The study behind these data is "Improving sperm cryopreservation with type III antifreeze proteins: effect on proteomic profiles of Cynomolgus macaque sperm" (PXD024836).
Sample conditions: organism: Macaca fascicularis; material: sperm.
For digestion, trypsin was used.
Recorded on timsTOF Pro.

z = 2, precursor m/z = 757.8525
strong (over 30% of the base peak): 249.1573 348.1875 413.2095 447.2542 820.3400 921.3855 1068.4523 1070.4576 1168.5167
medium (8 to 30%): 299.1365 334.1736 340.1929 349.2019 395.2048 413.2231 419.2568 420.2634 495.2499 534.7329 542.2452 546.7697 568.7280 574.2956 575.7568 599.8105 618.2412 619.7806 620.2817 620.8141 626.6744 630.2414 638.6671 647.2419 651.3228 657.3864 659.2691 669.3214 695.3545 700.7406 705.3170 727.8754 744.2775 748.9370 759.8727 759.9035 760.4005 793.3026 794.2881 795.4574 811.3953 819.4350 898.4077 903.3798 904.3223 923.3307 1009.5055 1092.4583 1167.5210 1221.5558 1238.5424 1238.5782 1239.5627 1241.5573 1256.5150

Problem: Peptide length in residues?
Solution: Residues: 12.

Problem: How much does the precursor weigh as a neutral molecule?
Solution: 1513.690 Da. Working: subtract the proton mass 1.00728 from the m/z, then multiply by 2.

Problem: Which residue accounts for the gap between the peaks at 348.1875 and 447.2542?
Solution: The spacing of 99.0667 matches valine (V), whose residue mass is 99.0684.

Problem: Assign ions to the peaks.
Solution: a(2) = 249.1573, internal YAV = 334.1736, b(3) = 348.1875, y(3)-H2O = 395.2048, y(3) = 413.2095, b(4) = 447.2542, y(8)++ = 534.7329, y(4) = 542.2452, y(9)-NH3++ = 575.7568, y(10)++ = 619.7806, b(10)++ = 620.2817, y(5) = 705.3170, y(6) = 820.3400, y(7)-H2O = 903.3798, y(7) = 921.3855, y(8) = 1068.4523, y(9) = 1167.5210, b(10)-H2O = 1221.5558, y(10) = 1238.5424, b(10) = 1239.5627

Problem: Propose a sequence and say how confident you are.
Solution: LYAVFTDYEHEK
Chance of being right: 0.99

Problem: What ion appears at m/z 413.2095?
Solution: The identity of the m/z 413.2095 peak is y(3): the last 3 residues (HEK), charge 1+.

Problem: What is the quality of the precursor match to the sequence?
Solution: The calculated m/z is 757.8617, so the error is -12.2 ppm.

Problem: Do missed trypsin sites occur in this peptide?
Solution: There are none.